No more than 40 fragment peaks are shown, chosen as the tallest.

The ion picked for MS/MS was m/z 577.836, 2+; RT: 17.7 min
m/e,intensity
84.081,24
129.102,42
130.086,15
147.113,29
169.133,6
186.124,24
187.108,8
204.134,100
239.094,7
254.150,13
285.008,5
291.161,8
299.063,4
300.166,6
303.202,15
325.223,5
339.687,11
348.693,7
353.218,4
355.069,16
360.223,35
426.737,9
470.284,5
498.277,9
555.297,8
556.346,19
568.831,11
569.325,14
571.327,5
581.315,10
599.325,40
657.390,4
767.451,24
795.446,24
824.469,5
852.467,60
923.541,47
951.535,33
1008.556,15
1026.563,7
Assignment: RQNVTPVGVGK
Reliability: near certain
Elemental formula: C49H87N17O15 | Calculated monoisotopic mass: 1153.6568 Da | Explained intensity: 92% | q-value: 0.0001 | Neutral mass: 1153.657 Da | Residues the ladder does not order: R1-V4
Fragment ions: {"84.08": "Imm-K-NH3", "129.10": "y1-H2O", "130.09": "y1-NH3", "147.11": "y1", "186.12": "y2-H2O", "187.11": "y2-NH3", "204.13": "y2", "254.15": "int. PVG", "291.16": "b5-H2O²⁺", "300.17": "b5²⁺", "303.20": "y3", "339.69": "b6-H2O²⁺", "348.69": "b6²⁺", "353.22": "int. PVGV", "360.22": "y4", "426.74": "b8²⁺", "470.28": "a4", "498.28": "b4", "556.35": "y6", "568.83": "precursor-H2O²⁺", "569.33": "precursor-NH3²⁺", "571.33": "a5", "581.32": "b5-H2O", "599.33": "b5", "657.39": "y7", "767.45": "a7", "795.45": "b7", "824.47": "a8", "852.47": "b8", "923.54": "a9", "951.54": "b9", "1008.56": "b10"}

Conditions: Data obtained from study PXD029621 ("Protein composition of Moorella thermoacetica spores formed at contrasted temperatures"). organism=Moorella thermoacetica ATCC 39073. Sample conditions: strain: ATCC 39073; material: spores; treatment: sporulation at 55 °C; medium: meat liver agar; extract: total spore protein extract. The sample was digested using trypsin. Instrument = Exactive Plus; fragmentation = HCD.